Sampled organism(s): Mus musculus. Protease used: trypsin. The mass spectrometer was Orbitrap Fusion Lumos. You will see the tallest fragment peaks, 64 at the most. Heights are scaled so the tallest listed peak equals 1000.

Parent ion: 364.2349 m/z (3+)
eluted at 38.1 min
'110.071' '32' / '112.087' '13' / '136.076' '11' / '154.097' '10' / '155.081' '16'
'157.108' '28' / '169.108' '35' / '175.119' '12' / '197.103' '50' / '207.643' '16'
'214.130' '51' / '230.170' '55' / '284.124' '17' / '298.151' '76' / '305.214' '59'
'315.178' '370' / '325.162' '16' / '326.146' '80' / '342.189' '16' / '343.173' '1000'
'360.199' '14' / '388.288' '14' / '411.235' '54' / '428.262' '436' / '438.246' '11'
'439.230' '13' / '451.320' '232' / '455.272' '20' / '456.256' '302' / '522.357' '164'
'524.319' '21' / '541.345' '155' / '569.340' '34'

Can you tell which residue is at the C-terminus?
Lysine (K)

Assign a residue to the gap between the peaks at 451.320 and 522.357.
A difference of 71.037 is observed; it matches alanine (A), residue mass 71.037.

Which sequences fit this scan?
RGEIIAK(tmtpro)
Chance of being right: 0.99
Next best: none

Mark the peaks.
imm(R-NH3): 112.087
b2-NH3: 197.103
b2: 214.130
cleaved tag: 305.214
a3: 315.178
b3-H2O: 325.162
b3-NH3: 326.146
b3: 343.173
a4: 428.262
b4-H2O: 438.246
b4-NH3: 439.230
y1: 451.320
b4: 456.256
y2: 522.357
a5: 541.345
b5: 569.340

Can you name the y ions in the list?
y1 and y2.

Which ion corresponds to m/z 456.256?
Ion b4 is the peak at m/z 456.256: the first 4 residues (RGEI), charge 1+.

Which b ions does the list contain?
b2, b3, b4 and b5.